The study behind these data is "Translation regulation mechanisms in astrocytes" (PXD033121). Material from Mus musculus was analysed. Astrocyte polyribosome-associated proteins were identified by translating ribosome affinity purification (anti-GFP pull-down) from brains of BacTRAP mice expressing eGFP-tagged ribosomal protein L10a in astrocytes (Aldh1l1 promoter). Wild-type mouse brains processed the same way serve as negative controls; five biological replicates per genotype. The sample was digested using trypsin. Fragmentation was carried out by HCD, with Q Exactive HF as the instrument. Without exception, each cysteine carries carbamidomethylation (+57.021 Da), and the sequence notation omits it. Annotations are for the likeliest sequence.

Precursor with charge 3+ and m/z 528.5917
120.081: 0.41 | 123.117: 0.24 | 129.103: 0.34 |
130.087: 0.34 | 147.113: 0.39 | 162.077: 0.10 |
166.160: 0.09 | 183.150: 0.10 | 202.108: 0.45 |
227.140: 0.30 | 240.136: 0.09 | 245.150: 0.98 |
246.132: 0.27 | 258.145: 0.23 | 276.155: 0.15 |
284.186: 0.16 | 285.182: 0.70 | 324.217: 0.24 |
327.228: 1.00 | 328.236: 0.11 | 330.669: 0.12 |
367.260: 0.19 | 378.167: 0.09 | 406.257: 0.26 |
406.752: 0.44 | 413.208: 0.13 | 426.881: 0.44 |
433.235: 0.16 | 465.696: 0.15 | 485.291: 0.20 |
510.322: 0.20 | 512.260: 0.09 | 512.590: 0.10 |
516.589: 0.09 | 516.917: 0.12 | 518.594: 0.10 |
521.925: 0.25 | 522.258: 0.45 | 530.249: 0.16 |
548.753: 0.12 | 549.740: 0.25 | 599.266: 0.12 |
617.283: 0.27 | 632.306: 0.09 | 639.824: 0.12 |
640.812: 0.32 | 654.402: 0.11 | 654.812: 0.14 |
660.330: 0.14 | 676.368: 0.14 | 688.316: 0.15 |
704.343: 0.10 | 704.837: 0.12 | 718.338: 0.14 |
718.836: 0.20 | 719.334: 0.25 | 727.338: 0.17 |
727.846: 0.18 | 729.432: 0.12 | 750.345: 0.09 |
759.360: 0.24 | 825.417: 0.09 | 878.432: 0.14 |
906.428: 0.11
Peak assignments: no ion series assigned
Best candidate: none found